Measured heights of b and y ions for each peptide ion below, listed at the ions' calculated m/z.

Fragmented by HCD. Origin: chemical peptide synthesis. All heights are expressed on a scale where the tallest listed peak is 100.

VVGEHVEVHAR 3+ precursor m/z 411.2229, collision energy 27
[175.119]=5 "y1"
[192.111]=2 "y3(2+)"
[199.144]=10 "b2"
[241.645]=2 "y4(2+)"
[246.156]=5 "y2"
[256.166]=1 "b3"
[355.701]=1 "y6(2+)"
[375.693]=1 "b7(2+)"
[383.215]=9 "y3"
[385.208]=1 "b4"
[424.230]=45 "y7(2+)"
[425.227]=4 "b8(2+)"
[482.283]=10 "y4"
[488.752]=4 "y8(2+)"
[493.756]=1 "b9(2+)"
[517.262]=100 "y9(2+)"
[522.267]=4 "b5"
[566.797]=60 "y10(2+)"
[611.326]=32 "y5"
[710.394]=24 "y6"
[750.378]=2 "b7"
[847.453]=3 "y7"
[849.446]=1 "b8"
[976.496]=1 "y8"
[1033.517]=1 "y9"

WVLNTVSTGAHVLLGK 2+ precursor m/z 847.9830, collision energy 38
[147.113]=19 "y1"
[204.134]=53 "y2"
[286.155]=100 "b2"
[317.218]=31 "y3"
[399.239]=14 "b3"
[430.302]=34 "y4"
[513.282]=5 "b4"
[529.371]=14 "y5"
[737.467]=5 "y7"
[794.488]=14 "y8"
[895.536]=8 "y9"
[982.568]=30 "y10"
[1081.636]=16 "y11"
[1182.684]=9 "y12"
[1265.664]=4 "b12"
[1296.727]=8 "y13"
[1409.811]=5 "y14"

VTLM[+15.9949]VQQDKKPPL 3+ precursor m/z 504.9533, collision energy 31
[132.102]=12 "y1"
[201.123]=32 "b2"
[229.155]=19 "y2"
[291.702]=1 "y5(2+)"
[326.207]=100 "y3"
[454.302]=8 "y4"
[461.243]=7 "b4"
[526.809]=29 "y9(2+)"
[560.311]=2 "b5"
[582.397]=6 "y5"
[600.326]=60 "y10(2+)"
[656.868]=79 "y11(2+)"
[697.424]=5 "y6"
[707.392]=71 "y12(2+)"
[825.483]=5 "y7"
[953.541]=4 "y8"
[1052.610]=5 "y9"

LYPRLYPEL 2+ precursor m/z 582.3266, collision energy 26
[132.102]=9 "y1"
[261.145]=1 "y2"
[265.658]=1 "b4(2+)"
[277.155]=18 "b2"
[358.197]=26 "y3"
[403.732]=2 "b6(2+)"
[444.253]=12 "y7(2+)"
[452.258]=4 "b7(2+)"
[516.779]=2 "b8(2+)"
[521.261]=2 "y4"
[525.785]=2 "y8(2+)"
[530.309]=8 "b4"
[643.393]=3 "b5"
[790.446]=1 "y6"
[806.456]=38 "b6"
[887.499]=100 "y7"
[1032.551]=16 "b8"
[1050.562]=3 "y8"

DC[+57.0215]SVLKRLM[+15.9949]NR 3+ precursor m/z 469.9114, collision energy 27
[175.119]=14 "y1"
[276.065]=18 "b2"
[353.195]=3 "y5(2+)"
[363.097]=4 "b3"
[417.242]=9 "y6(2+)"
[473.784]=22 "y7(2+)"
[523.319]=18 "y8(2+)"
[566.835]=100 "y9(2+)"
[646.850]=5 "y10(2+)"

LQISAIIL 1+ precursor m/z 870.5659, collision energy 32
[242.150]=100 "b2"
[245.186]=6 "y2"
[355.234]=29 "b3"
[358.270]=1 "y3"
[442.266]=6 "b4"
[513.303]=39 "b5"
[626.387]=15 "b6"
[739.471]=1 "b7"

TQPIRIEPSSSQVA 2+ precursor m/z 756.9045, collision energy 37
[189.123]=21 "y2"
[230.114]=100 "b2"
[327.166]=4 "b3"
[596.352]=15 "b5"
[675.331]=5 "y7"
[709.436]=4 "b6"
[838.478]=48 "b7"
[1022.563]=9 "b9"
[1073.559]=8 "y10"
[1109.595]=9 "b10"
[1196.627]=17 "b11"
[1283.695]=47 "y12"
[1324.686]=16 "b12"

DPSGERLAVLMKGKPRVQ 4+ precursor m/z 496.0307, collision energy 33
[147.076]=27 "y1"
[213.087]=11 "b2"
[250.153]=2 "y4(2+)"
[300.119]=2 "b3"
[342.711]=2 "y6(2+)"
[385.906]=2 "y10(3+)"
[406.759]=7 "y7(2+)"
[472.279]=11 "y8(2+)"
[499.299]=42 "y4"
[528.821]=12 "y9(2+)"
[542.328]=3 "y14(3+)"
[561.335]=31 "y15(3+)"
[578.355]=14 "y10(2+)"
[590.345]=100 "y16(3+)"
[613.874]=4 "y11(2+)"
[622.696]=11 "y17(3+)"
[684.415]=30 "y6"
[812.510]=9 "y7"
[943.551]=3 "y8"

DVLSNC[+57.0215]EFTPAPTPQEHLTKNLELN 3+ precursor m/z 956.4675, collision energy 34
[133.061]=20 "y1"
[215.103]=100 "b2"
[246.145]=18 "y2"
[328.187]=34 "b3"
[375.187]=4 "y3"
[415.219]=11 "b4"
[416.232]=2 "y7(2+)"
[488.271]=1 "y4"
[529.262]=7 "b5"
[602.314]=3 "y5"
[689.292]=7 "b6"
[718.381]=20 "y12(2+)"
[730.409]=11 "y6"
[768.904]=2 "y13(2+)"
[817.431]=23 "y14(2+)"
[831.457]=8 "y7"
[852.949]=5 "y15(2+)"
[901.476]=34 "y16(2+)"
[944.541]=6 "y8"
[952.000]=8 "y17(2+)"
[1025.534]=3 "y18(2+)"
[1081.600]=6 "y9"
[1435.754]=4 "y12"

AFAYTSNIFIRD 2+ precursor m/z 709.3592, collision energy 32
[134.045]=1 "y1"
[219.113]=100 "b2"
[290.146]=78 "y2"
[290.150]=78 "b3"
[403.230]=11 "y3"
[453.213]=2 "b4"
[550.298]=33 "y4"
[554.261]=2 "b5"
[564.788]=1 "y9(2+)"
[663.382]=11 "y5"
[755.336]=1 "b7"
[777.425]=15 "y6"
[864.457]=45 "y7"
[868.420]=1 "b8"
[965.505]=72 "y8"
[1128.568]=41 "y9"
[1128.572]=41 "b10"
[1199.605]=42 "y10"
[1346.674]=1 "y11"